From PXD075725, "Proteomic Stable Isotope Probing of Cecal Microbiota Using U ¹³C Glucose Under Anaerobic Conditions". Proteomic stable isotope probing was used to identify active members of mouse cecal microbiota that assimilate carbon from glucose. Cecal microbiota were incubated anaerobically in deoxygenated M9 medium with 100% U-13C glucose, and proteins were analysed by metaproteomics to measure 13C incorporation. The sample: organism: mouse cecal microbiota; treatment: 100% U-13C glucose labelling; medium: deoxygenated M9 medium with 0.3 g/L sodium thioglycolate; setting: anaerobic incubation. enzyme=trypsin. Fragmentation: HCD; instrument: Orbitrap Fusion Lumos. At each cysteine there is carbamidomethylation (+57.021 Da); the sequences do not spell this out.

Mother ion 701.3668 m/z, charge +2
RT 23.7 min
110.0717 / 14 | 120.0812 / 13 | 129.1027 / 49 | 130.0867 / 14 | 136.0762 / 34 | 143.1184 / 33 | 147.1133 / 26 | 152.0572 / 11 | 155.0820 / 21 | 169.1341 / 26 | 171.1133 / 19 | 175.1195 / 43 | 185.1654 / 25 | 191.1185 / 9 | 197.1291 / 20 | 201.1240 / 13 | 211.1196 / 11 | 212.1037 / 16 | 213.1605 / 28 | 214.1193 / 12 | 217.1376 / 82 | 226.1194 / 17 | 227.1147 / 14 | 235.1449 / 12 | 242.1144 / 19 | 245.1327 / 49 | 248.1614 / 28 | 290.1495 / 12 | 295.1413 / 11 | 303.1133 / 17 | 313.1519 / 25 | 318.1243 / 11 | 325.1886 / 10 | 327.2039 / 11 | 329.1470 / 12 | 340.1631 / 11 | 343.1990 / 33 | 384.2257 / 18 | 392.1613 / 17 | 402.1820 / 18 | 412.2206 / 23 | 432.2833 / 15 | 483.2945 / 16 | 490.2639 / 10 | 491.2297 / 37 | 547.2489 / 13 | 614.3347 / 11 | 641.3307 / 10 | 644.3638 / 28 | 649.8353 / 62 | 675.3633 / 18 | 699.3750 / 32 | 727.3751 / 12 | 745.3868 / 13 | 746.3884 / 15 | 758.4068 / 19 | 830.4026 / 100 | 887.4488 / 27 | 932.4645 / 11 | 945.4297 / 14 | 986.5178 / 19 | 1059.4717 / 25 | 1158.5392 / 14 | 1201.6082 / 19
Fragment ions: 175.1195: y1 +R | 675.3633: y6 | 932.4645: y9 +GAE | 727.3751: b7 | 318.1243: y2-NH3 | 211.1196: b2-NH3 | 340.1631: b3-NH3 | 699.3750: a7
Putative IDs:
1. ARELGAEGIGLCR (fairly confident, 90%)
PTMs: only the fixed ones | Precursor error: -0.3 ppm | Explained intensity: 10% | Bonds covered: 3 of 12 | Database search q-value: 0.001 | Order taken from the database: A1-L4, G5-E7, G8-C12
Likely interfering peptide: MLVNDPSVQEDR (2+), giving 245.1327: b2 | 547.2489: y4 | 830.4026: y7 | 945.4297: y8 | 1059.4717: y9 | 1158.5392: y10